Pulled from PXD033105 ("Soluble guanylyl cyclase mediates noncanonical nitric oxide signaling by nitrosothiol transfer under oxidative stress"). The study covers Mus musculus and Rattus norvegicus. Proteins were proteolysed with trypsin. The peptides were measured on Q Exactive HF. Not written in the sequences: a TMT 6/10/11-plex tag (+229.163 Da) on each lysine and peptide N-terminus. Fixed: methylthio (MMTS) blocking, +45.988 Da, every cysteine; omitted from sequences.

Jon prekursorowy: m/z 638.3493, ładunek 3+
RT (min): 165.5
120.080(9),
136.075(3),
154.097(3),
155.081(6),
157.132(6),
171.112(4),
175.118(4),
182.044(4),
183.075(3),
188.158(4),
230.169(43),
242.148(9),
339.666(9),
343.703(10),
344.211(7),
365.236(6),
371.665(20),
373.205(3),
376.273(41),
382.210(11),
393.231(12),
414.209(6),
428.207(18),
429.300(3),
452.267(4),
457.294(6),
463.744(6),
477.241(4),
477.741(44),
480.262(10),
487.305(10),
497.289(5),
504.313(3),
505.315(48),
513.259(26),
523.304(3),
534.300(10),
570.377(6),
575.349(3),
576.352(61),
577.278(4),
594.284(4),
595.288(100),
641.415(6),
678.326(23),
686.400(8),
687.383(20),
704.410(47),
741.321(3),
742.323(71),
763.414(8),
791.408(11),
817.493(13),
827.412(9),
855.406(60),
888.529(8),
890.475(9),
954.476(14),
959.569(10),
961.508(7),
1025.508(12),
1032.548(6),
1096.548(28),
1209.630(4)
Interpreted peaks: {"y1 +K": 376.273, "y2 +E": 505.315, "y3 +A": 576.352, "y4 +Q": 704.410, "y5 +I": 817.493, "y6 +A": 888.529, "y7 +A": 959.569, "b1 +Y": 393.231, "b2 +S": 480.262, "b3 +D": 595.288, "b4 +M[Oxidation]": 742.323, "b5 +I": 855.406, "b6 +V": 954.476, "b7 +A": 1025.508, "b8 +A": 1096.548, "b9 +I": 1209.630, "y2-H2O": 487.305, "y4-H2O": 686.400, "y4-NH3": 687.383, "y4-H2O++": 343.703, "b3-H2O": 577.278, "b4-CH4SO": 678.326, "b5-CH4SO": 791.408, "b6-CH4SO": 890.475, "b7-CH4SO": 961.508, "b8-CH4SO": 1032.548, "a1": 365.236, "a2": 452.267, "a5": 827.412, "internal VA": 171.112, "internal IQ": 242.148, "imm. Y": 136.075, "tag ion": 230.169}
Ranking:
1. YSDM[Oxidation]IVAAIQAEK [0.99]
Mods: oxidation on M4 | Formula: C79[13C]8H143N17[15N]2O26S | Theoretical neutral mass: 1912.0381 Da | Mass error: -6.3 ppm | Explained intensity: 74% | Backbone bonds with an ion: 12 of 12 | Observed mass: 1912.026 Da | Stretches of unproven order: none